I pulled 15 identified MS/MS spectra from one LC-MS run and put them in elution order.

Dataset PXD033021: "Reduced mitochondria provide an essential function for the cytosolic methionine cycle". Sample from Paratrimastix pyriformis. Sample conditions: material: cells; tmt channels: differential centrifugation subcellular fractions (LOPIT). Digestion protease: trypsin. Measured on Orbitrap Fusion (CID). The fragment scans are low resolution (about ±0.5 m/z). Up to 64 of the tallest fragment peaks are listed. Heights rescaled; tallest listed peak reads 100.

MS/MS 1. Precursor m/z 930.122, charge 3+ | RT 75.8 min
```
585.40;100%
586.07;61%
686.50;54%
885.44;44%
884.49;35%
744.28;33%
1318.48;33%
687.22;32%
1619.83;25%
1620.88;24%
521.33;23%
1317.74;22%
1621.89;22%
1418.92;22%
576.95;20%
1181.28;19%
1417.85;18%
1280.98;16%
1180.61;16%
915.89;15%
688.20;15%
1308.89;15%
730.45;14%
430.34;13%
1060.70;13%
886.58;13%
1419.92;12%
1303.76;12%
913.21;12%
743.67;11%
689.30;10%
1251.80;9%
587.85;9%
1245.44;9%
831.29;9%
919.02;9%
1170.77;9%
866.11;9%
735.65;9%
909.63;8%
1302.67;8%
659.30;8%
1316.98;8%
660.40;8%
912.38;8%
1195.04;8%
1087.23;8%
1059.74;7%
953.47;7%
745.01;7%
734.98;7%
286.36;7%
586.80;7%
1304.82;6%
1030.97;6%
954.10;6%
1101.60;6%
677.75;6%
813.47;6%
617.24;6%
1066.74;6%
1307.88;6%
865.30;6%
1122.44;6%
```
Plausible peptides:
1. [TMT6plex]-AESAAATVEQDDSDERPVASQLGGR | 0.99
Matched intensity: 37%; Backbone bonds with an ion: 11 of 24; From protein: Ribosomal RNA-processing protein 42 (PAPYR_3831, A0ABQ8URE8); Residues whose order the peaks leave open: A1-E2, S3-A5, V8-E9, Q10-D11, S13-D14, E15-R16, P17-A19, S20-G24
Marked peaks: y6 = 617.24, y9 = 884.49, y11^2 = 585.40, y13^2 = 686.50, y14^2 = 744.28, y16^2 = 865.30, b2 = 430.34, b5 = 659.30, b6 = 730.45, b7 = 831.29, b9 = 1059.74, b11 = 1302.67, b12 = 1417.85, b14 = 1619.83, b24^2 = 1307.88, y14-18^2 = 734.98, b7-18 = 813.47, b14 M+1 = 1620.88

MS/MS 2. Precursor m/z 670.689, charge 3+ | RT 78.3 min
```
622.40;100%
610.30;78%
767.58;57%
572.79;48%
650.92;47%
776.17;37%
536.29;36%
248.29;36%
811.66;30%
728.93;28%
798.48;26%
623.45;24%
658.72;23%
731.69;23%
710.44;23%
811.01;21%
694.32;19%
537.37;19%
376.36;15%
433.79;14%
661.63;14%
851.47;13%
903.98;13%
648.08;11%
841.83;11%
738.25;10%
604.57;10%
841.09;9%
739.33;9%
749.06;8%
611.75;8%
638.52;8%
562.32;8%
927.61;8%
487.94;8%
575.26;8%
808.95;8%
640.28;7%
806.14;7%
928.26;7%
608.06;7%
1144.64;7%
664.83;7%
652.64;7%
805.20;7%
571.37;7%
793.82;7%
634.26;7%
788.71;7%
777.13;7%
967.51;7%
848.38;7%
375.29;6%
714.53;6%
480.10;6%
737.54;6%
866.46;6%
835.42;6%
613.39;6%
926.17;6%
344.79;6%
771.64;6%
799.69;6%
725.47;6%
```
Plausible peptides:
1. [TMT6plex]-AVLSGC[Carbamidomethyl]AAGGAVGSSC[Carbamidomethyl]K[TMT6plex] | 0.99
Matched intensity: 44%; Backbone bonds with an ion: 7 of 16; From protein: Uncharacterized protein (PAPYR_10063, A0ABQ8U8G9); Residues whose order the peaks leave open: A1-V2, L3-A11
Marked peaks: y1 = 376.36, y2 = 536.29, y3 = 623.45, y4 = 710.44, y5 = 767.58, y6 = 866.46, y6^2 = 433.79, y15^2 = 806.14, b11 = 1144.64, b11^2 = 572.79, b12^2 = 622.40, b13^2 = 650.92, b14^2 = 694.32, b15^2 = 738.25, b12-18^2 = 613.39, b15-18^2 = 728.93, b16-18^2 = 808.95

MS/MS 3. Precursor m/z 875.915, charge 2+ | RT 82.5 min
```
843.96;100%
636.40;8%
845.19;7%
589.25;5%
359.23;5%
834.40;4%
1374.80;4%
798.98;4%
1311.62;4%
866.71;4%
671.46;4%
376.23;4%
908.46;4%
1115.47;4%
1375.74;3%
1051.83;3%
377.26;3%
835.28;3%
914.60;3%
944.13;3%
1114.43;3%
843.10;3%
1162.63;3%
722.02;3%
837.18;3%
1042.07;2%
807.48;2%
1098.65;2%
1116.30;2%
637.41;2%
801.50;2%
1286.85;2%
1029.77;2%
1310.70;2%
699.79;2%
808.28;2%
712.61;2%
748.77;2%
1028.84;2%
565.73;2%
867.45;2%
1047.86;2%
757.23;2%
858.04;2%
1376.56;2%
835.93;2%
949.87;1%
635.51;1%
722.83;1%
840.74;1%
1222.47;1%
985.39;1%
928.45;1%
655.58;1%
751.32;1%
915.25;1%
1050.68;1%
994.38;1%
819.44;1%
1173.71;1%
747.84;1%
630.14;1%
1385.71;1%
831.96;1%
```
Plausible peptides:
1. [TMT6plex]-FPDM[Oxidation]SNC[Carbamidomethyl]YDK[TMT6plex] | 0.90
Matched intensity: 11%; Backbone bonds with an ion: 3 of 9; From protein: Purine nucleoside phosphorylase (PAPYR_1748, A0ABQ8UR69); Residues whose order the peaks leave open: P2-D3, M4-D9
Marked peaks: y1 = 376.23, y7 = 1162.63, y9 = 1374.80, b3 = 589.25, y1-17 = 359.23, y3-18 = 636.40

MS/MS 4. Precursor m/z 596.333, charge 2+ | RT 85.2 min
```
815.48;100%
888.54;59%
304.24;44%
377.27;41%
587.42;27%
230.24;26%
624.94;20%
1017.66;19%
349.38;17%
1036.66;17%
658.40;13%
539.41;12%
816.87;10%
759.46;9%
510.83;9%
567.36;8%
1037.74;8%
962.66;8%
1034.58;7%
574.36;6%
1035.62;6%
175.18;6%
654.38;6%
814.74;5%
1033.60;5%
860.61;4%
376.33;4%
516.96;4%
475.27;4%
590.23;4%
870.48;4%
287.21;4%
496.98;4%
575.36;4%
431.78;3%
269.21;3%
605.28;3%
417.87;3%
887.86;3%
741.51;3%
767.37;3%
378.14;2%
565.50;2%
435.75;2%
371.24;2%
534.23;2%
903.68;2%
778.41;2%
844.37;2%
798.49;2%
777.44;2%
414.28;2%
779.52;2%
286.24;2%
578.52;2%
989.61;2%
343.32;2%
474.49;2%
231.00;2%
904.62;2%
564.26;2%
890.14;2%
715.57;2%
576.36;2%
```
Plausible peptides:
1. [TMT6plex]-FPLATEER | 0.99
Matched intensity: 61%; Backbone bonds with an ion: 6 of 7; Residues whose order the peaks leave open: P2-L3
Marked peaks: y1 = 175.18, y2 = 304.24, y4 = 534.23, y5 = 605.28, y7 = 815.48, b1 = 377.27, b3 = 587.42, b4 = 658.40, b5 = 759.46, b6 = 888.54, b7 = 1017.66, y2-17 = 287.21, b5-18 = 741.51, b6-18 = 870.48, a1 = 349.38, a6 = 860.61, b1 M+1 = 378.14

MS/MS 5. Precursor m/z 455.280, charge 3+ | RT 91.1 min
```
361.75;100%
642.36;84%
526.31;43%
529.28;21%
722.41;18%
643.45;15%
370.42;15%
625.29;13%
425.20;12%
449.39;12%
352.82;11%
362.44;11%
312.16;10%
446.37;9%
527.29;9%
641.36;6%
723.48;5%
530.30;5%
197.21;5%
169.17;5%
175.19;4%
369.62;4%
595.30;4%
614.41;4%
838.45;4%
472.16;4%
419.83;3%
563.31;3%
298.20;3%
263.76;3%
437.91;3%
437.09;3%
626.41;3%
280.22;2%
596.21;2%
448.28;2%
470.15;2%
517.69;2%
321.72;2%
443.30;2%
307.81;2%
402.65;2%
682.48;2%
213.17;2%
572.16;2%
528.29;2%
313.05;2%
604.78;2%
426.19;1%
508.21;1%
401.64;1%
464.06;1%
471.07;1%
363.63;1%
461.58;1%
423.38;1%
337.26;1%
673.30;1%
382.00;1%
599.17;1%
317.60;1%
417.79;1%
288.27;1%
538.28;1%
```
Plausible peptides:
1. [TMT6plex]-LEGLPVTLHR | 0.99
Matched intensity: 80%; Backbone bonds with an ion: 8 of 9; From protein: Importin subunit alpha-1a (PAPYR_1830, A0ABQ8UVE2); Residues whose order the peaks leave open: L1-E2
Marked peaks: y1 = 175.19, y2 = 312.16, y3 = 425.20, y4 = 526.31, y4^2 = 263.76, y5 = 625.29, y6 = 722.41, y6^2 = 361.75, b2 = 472.16, b3 = 529.28, b4 = 642.36, b5^2 = 370.42, b6 = 838.45, b6^2 = 419.83, b9^2 = 595.30, y6-18^2 = 352.82, a4 = 614.41, precursor-18^3 = 449.39, y3 M+1 = 426.19, y4 M+1 = 527.29, b3 M+1 = 530.30, y5 M+1 = 626.41, b4 M+1 = 643.45, y6 M+1 = 723.48

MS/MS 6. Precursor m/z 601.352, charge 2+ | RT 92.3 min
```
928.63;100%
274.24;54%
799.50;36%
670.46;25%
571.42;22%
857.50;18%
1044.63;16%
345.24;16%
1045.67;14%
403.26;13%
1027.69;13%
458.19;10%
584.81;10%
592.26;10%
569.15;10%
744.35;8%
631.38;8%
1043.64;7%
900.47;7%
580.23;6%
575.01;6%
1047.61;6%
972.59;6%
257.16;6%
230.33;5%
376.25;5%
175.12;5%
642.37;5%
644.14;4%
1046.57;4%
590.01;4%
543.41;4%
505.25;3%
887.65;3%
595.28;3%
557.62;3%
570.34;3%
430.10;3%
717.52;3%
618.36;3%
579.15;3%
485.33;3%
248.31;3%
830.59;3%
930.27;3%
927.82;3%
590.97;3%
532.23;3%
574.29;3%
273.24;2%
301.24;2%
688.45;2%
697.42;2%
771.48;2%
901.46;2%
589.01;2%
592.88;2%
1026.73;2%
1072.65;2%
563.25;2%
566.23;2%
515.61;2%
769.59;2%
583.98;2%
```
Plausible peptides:
1. [TMT6plex]-DLLVEEVR | 0.99
Matched intensity: 65%; Backbone bonds with an ion: 7 of 7; From protein: Uncharacterized protein (PAPYR_5296, A0ABQ8UHS0); Residues whose order the peaks leave open: none
Marked peaks: y1 = 175.12, y2 = 274.24, y3 = 403.26, y4 = 532.23, y5 = 631.38, y6 = 744.35, y7 = 857.50, b1 = 345.24, b2 = 458.19, b3 = 571.42, b4 = 670.46, b5 = 799.50, b6 = 928.63, b7 = 1027.69, y2-17 = 257.16, a3 = 543.41, a5 = 771.48, precursor-18^2 = 592.26

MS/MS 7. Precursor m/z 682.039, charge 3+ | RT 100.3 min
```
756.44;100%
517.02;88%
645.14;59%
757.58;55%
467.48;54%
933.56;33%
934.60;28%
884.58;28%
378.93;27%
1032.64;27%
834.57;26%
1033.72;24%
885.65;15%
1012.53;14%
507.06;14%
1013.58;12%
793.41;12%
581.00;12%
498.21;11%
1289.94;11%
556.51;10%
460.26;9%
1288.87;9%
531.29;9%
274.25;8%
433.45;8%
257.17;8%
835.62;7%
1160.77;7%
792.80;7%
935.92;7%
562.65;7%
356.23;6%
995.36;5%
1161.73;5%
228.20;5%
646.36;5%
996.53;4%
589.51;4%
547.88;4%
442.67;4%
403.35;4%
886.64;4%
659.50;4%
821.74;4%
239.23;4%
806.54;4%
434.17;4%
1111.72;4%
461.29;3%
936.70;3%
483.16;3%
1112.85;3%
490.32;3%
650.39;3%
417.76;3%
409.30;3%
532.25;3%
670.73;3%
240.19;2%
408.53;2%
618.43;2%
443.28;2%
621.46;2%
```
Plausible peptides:
1. [TMT6plex]-LFAGSEVVQQPQAGEVR | 0.99
Matched intensity: 70%; Backbone bonds with an ion: 12 of 16; From protein: Uncharacterized protein (PAPYR_4246, A0ABQ8UKW3); Residues whose order the peaks leave open: L1-F2, A3-G4, S5-E6, V16-R17
Marked peaks: y2 = 274.25, y3 = 403.35, y4 = 460.26, y5 = 531.29, y6 = 659.50, y7 = 756.44, y7^2 = 378.93, y8 = 884.58, y9 = 1012.53, y9^2 = 507.06, y10 = 1111.72, y10^2 = 556.51, b2 = 490.32, b4 = 618.43, b6 = 834.57, b7 = 933.56, b7^2 = 467.48, b8 = 1032.64, b8^2 = 517.02, b9 = 1160.77, b9^2 = 581.00, b10 = 1288.87, b10^2 = 645.14, b13^2 = 793.41, a6 = 806.54, y4 M+1 = 461.29, y5 M+1 = 532.25, b6 M+1 = 835.62, y8 M+1 = 885.65, y10 M+1 = 1112.85, b9 M+1 = 1161.73

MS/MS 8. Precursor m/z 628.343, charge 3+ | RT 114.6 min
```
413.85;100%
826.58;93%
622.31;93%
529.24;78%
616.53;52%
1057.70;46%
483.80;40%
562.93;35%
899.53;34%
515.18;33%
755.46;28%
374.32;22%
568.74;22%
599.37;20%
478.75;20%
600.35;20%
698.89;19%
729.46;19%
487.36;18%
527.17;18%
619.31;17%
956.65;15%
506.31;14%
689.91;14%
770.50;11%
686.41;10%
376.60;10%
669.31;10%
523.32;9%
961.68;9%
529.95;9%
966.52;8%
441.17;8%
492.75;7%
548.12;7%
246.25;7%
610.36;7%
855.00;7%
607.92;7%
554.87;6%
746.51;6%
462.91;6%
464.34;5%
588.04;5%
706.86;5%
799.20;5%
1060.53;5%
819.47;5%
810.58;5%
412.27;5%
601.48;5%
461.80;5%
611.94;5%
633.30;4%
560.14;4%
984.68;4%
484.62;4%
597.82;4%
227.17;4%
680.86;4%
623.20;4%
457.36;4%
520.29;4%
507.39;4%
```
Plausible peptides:
1. [TMT6plex]-LYYTEGTPELLQAR | 0.99
Matched intensity: 63%; Backbone bonds with an ion: 11 of 13; From protein: Pre-mRNA processing factor 4 (PRP4)-like domain-containing protein (PAPYR_10437, A0ABQ8UBS9); Residues whose order the peaks leave open: L1-Y2, E9-L10
Marked peaks: y2 = 246.25, y3 = 374.32, y4 = 487.36, y6 = 729.46, y7 = 826.58, y7^2 = 413.85, y8^2 = 464.34, y9 = 984.68, y9^2 = 492.75, y11^2 = 607.92, b2 = 506.31, b3 = 669.31, b4 = 770.50, b5 = 899.53, b6 = 956.65, b7 = 1057.70, b7^2 = 529.24, b10^2 = 698.89, b11^2 = 755.46, b12^2 = 819.47, b13^2 = 855.00, y9-18^2 = 483.80, b7-18^2 = 520.29, b11-18^2 = 746.51, b12-18^2 = 810.58, precursor-18^3 = 622.31, b2 M+1 = 507.39

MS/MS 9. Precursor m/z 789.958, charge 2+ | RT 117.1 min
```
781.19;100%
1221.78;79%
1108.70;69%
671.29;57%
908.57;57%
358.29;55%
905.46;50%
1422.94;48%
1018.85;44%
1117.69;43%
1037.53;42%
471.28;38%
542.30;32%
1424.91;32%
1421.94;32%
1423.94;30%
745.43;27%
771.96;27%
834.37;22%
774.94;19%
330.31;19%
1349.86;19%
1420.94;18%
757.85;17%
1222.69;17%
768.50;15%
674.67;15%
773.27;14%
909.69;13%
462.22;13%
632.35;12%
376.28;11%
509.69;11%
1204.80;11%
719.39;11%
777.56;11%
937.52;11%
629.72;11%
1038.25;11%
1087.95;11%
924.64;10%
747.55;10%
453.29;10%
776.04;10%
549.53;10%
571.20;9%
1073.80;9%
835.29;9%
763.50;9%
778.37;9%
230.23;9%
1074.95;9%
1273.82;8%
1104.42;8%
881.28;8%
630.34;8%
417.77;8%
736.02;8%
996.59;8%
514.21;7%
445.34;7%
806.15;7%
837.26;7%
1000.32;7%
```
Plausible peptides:
1. [TMT6plex]-QLAEYALVSSLR | 0.99
Matched intensity: 58%; Backbone bonds with an ion: 8 of 11; From protein: AmmeMemoRadiSam system protein A (PAPYR_6084, A0ABQ8UG85); Residues whose order the peaks leave open: L7-V8, S10-R12
Marked peaks: y4 = 462.22, y7 = 745.43, y8 = 908.57, y9 = 1037.53, y10 = 1108.70, y11 = 1221.78, b1 = 358.29, b2 = 471.28, b3 = 542.30, b4 = 671.29, b5 = 834.37, b6 = 905.46, b8 = 1117.69, b9 = 1204.80, y4-17 = 445.34, b2-18 = 453.29, b7-18 = 1000.32, b10-18 = 1273.82, a1 = 330.31, a3 = 514.21, precursor-18^2 = 781.19, b5 M+1 = 835.29, y8 M+1 = 909.69, y11 M+1 = 1222.69

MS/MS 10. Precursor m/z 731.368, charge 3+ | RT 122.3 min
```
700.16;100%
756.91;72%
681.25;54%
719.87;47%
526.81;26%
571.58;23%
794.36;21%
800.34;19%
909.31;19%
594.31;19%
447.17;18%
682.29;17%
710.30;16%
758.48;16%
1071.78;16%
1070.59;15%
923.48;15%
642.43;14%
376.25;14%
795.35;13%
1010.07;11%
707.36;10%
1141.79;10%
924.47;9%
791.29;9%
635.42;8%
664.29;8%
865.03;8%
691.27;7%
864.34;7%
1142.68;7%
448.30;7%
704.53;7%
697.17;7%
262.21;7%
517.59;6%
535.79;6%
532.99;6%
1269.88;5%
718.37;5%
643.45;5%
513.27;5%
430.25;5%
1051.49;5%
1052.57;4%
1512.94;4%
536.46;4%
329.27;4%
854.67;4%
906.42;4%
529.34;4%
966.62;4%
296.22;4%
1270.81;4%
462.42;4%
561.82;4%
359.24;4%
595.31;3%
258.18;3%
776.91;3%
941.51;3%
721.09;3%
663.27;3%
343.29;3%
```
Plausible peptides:
1. [TMT6plex]-IWLDPSEAQEISM[Oxidation]ANSR | 0.99
Matched intensity: 57%; Backbone bonds with an ion: 14 of 16; From protein: Ribosomal protein L19 (PAPYR_10548, A0ABQ8U7J0); Residues whose order the peaks leave open: P5-S6, S16-R17
Marked peaks: y2 = 262.21, y3 = 376.25, y4 = 447.17, y5 = 594.31, y6 = 681.25, y7 = 794.36, y8 = 923.48, y8^2 = 462.42, y9 = 1051.49, y10^2 = 561.82, y13^2 = 718.37, b1 = 343.29, b2 = 529.34, b3 = 642.43, b6 = 941.51, b7 = 1070.59, b8^2 = 571.58, b9^2 = 635.42, b10^2 = 700.16, b12^2 = 800.34, b14^2 = 909.31, y3-17 = 359.24, y4-17 = 430.25, y6-18 = 663.27, y6-17 = 664.29, y8-17 = 906.42, y4 M+1 = 448.30, y5 M+1 = 595.31, b3 M+1 = 643.45, y6 M+1 = 682.29, y7 M+1 = 795.35, y8 M+1 = 924.47

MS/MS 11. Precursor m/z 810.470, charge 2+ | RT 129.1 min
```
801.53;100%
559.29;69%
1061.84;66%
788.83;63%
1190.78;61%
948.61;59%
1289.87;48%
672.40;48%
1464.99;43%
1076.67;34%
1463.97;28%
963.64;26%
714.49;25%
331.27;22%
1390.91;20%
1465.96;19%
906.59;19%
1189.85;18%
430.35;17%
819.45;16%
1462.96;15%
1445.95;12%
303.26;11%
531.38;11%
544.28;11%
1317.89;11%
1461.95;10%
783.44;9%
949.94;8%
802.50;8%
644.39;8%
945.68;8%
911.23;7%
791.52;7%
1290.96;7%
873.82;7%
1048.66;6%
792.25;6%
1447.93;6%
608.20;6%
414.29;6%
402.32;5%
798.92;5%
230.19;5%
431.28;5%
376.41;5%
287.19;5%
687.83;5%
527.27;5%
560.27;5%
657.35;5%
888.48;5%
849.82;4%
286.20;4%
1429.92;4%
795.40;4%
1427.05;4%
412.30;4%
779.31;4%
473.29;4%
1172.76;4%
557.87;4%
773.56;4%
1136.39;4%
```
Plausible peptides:
1. [TMT6plex]-TVELFSGIIQGAR | 0.99
Matched intensity: 62%; Backbone bonds with an ion: 11 of 12; From protein: Phosphoglycerate kinase (PGK, A0SNX2); Residues whose order the peaks leave open: G11-A12
Marked peaks: y4 = 431.28, y5 = 544.28, y6 = 657.35, y7 = 714.49, y9 = 948.61, y10 = 1061.84, y11 = 1190.78, y12 = 1289.87, b1 = 331.27, b2 = 430.35, b3 = 559.29, b4 = 672.40, b5 = 819.45, b6 = 906.59, b7 = 963.64, b8 = 1076.67, b9 = 1189.85, b10 = 1317.89, b12 = 1445.95, y3-17 = 286.20, y4-17 = 414.29, y5-17 = 527.27, y8-18 = 783.44, y11-18 = 1172.76, b2-18 = 412.30, b6-18 = 888.48, b7-18 = 945.68, a2 = 402.32, a3 = 531.38, a4 = 644.39, a5 = 791.52, a8 = 1048.66, y3 or a1 = 303.26, b3 M+1 = 560.27, y12 M+1 = 1290.96

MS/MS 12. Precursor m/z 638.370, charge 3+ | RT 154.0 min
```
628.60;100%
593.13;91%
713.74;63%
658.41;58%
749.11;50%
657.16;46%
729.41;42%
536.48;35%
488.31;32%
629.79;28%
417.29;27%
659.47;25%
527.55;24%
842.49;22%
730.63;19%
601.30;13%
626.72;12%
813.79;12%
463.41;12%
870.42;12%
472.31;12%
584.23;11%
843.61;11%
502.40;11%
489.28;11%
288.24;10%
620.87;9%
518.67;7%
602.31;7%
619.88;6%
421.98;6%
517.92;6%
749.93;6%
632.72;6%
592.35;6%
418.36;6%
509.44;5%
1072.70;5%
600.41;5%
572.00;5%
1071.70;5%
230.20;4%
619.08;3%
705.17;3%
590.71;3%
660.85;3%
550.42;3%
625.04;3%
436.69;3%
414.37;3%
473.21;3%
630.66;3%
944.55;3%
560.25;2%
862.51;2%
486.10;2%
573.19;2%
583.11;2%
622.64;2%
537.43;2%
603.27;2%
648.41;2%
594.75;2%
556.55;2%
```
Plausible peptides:
1. [TMT6plex]-LAGELETQLAGLAELR | 0.99
Matched intensity: 74%; Backbone bonds with an ion: 9 of 15; From protein: Uncharacterized protein (PAPYR_341, A0ABQ8UZ97); Residues whose order the peaks leave open: L1-A2, G3-E4, L5-T7, Q8-L9, G11-L12
Marked peaks: y2 = 288.24, y3 = 417.29, y4 = 488.31, y6 = 658.41, y7 = 729.41, b2 = 414.37, b4 = 600.41, b7^2 = 472.31, b9^2 = 593.13, b10^2 = 628.60, b12^2 = 713.74, b13^2 = 749.11, b14^2 = 813.79, b15^2 = 870.42, b8-18^2 or y10-18^2 = 527.55, y10^2 or b8^2 = 536.48, y5 or y11^2 = 601.30, b11^2 or y12^2 = 657.16, y8 or b6 = 842.49, y3 M+1 = 418.36, y4 M+1 = 489.28, y6 M+1 = 659.47

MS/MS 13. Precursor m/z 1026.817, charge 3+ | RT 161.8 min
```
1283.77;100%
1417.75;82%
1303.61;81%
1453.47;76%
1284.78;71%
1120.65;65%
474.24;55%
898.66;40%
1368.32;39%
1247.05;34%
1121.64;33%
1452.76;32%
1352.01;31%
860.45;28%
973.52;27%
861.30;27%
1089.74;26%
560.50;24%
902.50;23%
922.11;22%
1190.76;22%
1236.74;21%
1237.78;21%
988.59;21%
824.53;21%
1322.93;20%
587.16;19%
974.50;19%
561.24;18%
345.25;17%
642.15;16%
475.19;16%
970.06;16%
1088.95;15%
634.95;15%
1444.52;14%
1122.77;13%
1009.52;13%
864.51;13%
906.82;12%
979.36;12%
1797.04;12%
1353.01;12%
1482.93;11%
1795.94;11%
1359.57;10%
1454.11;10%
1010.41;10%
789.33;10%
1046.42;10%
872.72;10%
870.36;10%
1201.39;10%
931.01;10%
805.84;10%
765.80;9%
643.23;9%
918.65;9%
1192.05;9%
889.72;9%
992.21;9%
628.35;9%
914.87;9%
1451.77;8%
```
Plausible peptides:
1. [TMT6plex]-LSEDDLAM[Oxidation]YPSEMDFTQC[Carbamidomethyl]LIEVAR | 0.99
Matched intensity: 50%; Backbone bonds with an ion: 14 of 23; From protein: E3 ubiquitin-protein ligase HERC2 (PAPYR_6903, A0ABQ8UH86); Residues whose order the peaks leave open: L1-D5, P10-E12, C18-I20, V22-A23
Marked peaks: y3 = 345.25, y4 = 474.24, y7 = 860.45, y8 = 988.59, y9 = 1089.74, y10 = 1236.74, y11 = 1352.01, y12 = 1482.93, y15 = 1795.94, y15^2 = 898.66, y18^2 = 1088.95, b5 = 789.33, b6 = 902.50, b7 = 973.52, b8 = 1120.65, b9 = 1283.77, b13^2 = 864.51, b14^2 = 922.11, b16^2 = 1046.42, b23^2 = 1452.76, y15-18^2 = 889.72, y4 M+1 = 475.19, b7 M+1 = 974.50, b8 M+1 = 1121.64, b9 M+1 = 1284.78, y11 M+1 = 1353.01, y15 M+1 = 1797.04

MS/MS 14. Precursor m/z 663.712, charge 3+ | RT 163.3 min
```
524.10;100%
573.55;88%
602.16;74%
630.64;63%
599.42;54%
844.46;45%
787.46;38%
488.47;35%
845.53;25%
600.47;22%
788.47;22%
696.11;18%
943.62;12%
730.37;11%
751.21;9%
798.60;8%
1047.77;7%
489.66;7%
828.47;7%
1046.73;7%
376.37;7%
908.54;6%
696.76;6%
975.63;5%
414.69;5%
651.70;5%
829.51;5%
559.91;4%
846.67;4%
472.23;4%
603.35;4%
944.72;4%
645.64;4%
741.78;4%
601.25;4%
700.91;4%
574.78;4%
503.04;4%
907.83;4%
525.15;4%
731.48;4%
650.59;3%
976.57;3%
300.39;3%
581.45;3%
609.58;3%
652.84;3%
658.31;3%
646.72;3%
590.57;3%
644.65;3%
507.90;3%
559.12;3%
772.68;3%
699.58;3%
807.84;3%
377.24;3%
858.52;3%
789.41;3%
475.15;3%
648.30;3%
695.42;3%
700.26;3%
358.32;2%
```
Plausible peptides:
1. [TMT6plex]-ALFGPLFAVGGMPEVVR | 0.99
Matched intensity: 77%; Backbone bonds with an ion: 7 of 16; From protein: 5'-3' exoribonuclease 1 (PAPYR_3247, A0ABQ8UN46); Residues whose order the peaks leave open: A1-L6, P13-R17
Marked peaks: y5 = 599.42, y6 = 730.37, y7 = 787.46, y8 = 844.46, y9 = 943.62, y10^2 = 507.90, b6 = 828.47, b7 = 975.63, b7^2 = 488.47, b8 = 1046.73, b8^2 = 524.10, b9^2 = 573.55, b10^2 = 602.16, b11^2 = 630.64, b12^2 = 696.11, y5 M+1 = 600.47, y6 M+1 = 731.48, b6 M+1 = 829.51, y8 M+1 = 845.53, y9 M+1 = 944.72, b7 M+1 = 976.57

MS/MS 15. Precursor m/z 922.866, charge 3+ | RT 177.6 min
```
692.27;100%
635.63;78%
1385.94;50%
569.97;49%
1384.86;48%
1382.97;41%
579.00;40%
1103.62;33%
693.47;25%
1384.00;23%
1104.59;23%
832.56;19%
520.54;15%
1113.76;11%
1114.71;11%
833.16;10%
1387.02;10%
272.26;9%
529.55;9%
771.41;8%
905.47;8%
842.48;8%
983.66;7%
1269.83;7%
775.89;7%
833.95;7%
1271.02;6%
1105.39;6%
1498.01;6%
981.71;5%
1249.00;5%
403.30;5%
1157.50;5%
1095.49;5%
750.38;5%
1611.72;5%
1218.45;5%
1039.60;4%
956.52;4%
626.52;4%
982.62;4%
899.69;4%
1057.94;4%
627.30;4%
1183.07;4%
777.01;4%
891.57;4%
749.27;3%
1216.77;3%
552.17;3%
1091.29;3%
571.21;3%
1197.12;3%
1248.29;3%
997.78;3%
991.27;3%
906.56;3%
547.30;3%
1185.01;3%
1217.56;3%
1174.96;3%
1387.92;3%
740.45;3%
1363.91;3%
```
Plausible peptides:
1. [TMT6plex]-LSEVLANTVLLPALPQQYALMPR | 0.99
Matched intensity: 66%; Backbone bonds with an ion: 12 of 22; From protein: Uncharacterized protein (PAPYR_6281, A0ABQ8UFH6); Residues whose order the peaks leave open: L1-L5, P12-A13, P15-Q17, Y18-L20, P22-R23
Marked peaks: y2 = 272.26, y3 = 403.30, y6 = 750.38, y9 = 1103.62, y10 = 1216.77, y12 = 1384.86, y13 = 1498.01, b5 = 771.41, b6 = 842.48, b7 = 956.52, b8^2 = 529.55, b9^2 = 579.00, b10 = 1269.83, b11 = 1382.97, b11^2 = 692.27, b14^2 = 832.56, b21^2 = 1248.29, b8-18 = 1039.60, b10^2 or y11-18^2 = 635.63, y9 M+1 = 1104.59, b10 M+1 = 1271.02, b11 M+1 = 1384.00, y12 M+1 = 1385.94